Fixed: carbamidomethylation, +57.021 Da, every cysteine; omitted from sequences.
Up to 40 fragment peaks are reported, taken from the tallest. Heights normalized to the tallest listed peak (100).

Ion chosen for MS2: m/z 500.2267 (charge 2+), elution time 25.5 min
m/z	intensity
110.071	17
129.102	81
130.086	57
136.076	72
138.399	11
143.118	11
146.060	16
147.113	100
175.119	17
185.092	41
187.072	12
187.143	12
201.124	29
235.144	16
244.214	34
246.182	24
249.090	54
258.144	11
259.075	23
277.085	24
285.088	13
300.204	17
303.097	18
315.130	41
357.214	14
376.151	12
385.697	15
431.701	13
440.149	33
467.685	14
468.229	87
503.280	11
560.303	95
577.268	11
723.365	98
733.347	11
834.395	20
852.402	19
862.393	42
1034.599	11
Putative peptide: M(ox)EYGEQVK, 99%
Modifications: oxidation on M1; Molecular formula: C42H66N10O16S; Calculated mass: 998.4379 Da; Mass error: +0.9 ppm; Share of listed intensity explained: 70%; Backbone bonds with an ion: 6 of 7; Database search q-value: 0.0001; Protein match: Adhesin 112 (EhADH112) (EHI_181220, A0A8U0WNY2); Position in protein: 260-267; Observed mass: 998.439 Da
Annotated peaks: 129.102 y1-H2O, 130.086 y1-NH3, 136.076 imm(Y), 147.113 y1, 187.072 internal GE, 246.182 y2, 249.090 a2, 259.075 b2-H2O, 277.085 b2, 315.130 internal GEQ, 357.214 y3-NH3, 376.151 b3-CH4SO, 440.149 b3, 468.229 prec-CH4SO++, 503.280 y4, 560.303 y5, 723.365 y6, 834.395 y7-H2O, 852.402 y7

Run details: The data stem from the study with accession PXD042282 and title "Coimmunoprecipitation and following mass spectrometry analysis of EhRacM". The sample under study is from Entamoeba histolytica HM-1:IMSS. Recorded for this sample: strain: HM-1:IMSS; material: trophozoites; genotype: HA-EhRacM overexpression; treatment: DSP crosslinking; medium: BIS medium; extract: anti-HA co-immunoprecipitation eluate. The protein sample was treated with trypsin for digestion. The instrument was Orbitrap Fusion Lumos.